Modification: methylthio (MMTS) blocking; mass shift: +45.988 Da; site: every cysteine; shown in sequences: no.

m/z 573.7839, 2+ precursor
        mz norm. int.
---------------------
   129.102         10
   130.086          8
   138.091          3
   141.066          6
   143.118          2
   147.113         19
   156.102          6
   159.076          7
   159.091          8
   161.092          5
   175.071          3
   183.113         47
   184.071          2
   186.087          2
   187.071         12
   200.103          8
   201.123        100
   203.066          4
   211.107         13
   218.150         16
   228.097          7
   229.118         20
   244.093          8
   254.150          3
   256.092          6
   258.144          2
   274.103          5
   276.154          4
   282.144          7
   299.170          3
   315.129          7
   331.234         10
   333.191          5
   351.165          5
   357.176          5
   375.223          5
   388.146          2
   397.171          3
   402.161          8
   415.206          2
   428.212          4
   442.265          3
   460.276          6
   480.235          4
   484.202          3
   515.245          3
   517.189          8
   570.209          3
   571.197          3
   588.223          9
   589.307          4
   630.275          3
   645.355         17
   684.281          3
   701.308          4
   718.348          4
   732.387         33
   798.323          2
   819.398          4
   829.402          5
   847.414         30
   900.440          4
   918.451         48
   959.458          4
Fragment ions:
y1-H2O 129.102
y1-NH3 130.086
internal SA-H2O 141.066
y1 147.113
internal SA 159.076
internal DS-CO 175.071
internal AN 186.087
internal AD 187.071
a2 201.123
internal DS 203.066
b2-H2O 211.107
y2 218.150
b2 229.118
internal NE 244.093
internal ADS-H2O 256.092
internal ADS 274.103
b3-H2O 282.144
internal ANE 315.129
y3 331.234
internal NEI 357.176
internal DSAN 388.146
b4-H2O 397.171
internal SANE 402.161
y8-H2O^2 415.206
internal ANEI 428.212
y4-H2O 442.265
y4 460.276
b5-H2O 484.202
y6 645.355
y7 732.387
b8-H2O 798.323
y8-H2O 829.402
y8 847.414
y9-H2O 900.440
y9 918.451
Top hit: EVADSANEIAK 0.99
Modifications: none; Matched intensity: 72%; Backbone bonds with an ion: 8 of 10; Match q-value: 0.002; Protein: Uncharacterized protein (AXG93_773s1860, A0A176WCI0); Position in protein: 52-62; Species: Marchantia polymorpha; Observed mass: 1145.553 Da; Specificity: one end was not made by the enzyme; Order not shown by the fragments: E1-V2, A6-N7

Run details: The sample was prepared from Marchantia polymorpha. enzyme=trypsin. MS instrument: Orbitrap Exploris 480 | fragmentation: HCD.